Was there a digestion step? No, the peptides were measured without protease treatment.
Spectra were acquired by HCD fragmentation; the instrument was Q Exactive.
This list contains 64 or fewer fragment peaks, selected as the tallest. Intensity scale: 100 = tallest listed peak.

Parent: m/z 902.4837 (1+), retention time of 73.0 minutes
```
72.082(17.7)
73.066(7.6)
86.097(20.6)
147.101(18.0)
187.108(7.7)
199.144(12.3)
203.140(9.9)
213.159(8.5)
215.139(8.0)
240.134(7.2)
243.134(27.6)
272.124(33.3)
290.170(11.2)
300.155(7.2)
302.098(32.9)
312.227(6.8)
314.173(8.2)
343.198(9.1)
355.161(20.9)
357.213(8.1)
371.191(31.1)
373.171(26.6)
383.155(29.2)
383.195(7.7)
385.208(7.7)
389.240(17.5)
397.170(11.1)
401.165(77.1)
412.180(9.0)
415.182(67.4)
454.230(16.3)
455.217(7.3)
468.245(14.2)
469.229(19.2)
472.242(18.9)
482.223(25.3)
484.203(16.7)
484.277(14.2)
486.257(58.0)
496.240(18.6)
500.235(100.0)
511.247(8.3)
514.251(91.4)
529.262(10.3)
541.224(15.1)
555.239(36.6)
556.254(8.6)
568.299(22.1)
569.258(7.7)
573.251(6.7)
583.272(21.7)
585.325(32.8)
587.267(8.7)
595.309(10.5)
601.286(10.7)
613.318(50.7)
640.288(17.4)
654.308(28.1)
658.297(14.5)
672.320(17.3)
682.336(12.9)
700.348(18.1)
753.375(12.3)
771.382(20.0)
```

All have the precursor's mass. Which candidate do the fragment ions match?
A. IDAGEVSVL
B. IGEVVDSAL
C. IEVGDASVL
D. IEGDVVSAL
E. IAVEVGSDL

D. Count the b and y ions that match: 3 for A, 6 for B, 5 for C, 10 for D and 1 for E.

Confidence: 99%
Explained peaks: 514.251: b5; 401.165: int EGDV; 415.182: b4; 486.257: a5; 613.318: b6; 272.124: int GDV; 302.098: int EGD; 585.325: y6-H2O; 371.191: int GDVV; 243.134: b2; 86.097: imm. L/I; 771.382: b8; 496.240: b5-H2O; 700.348: b7; 72.082: imm. V; 389.240: y4; 682.336: b7-H2O; 753.375: b8-H2O; 290.170: y3; 397.170: b4-H2O; 595.309: b6-H2O; 203.140: y2; 314.173: int DVV; 357.213: int VVSA; 215.139: a2; 300.155: b3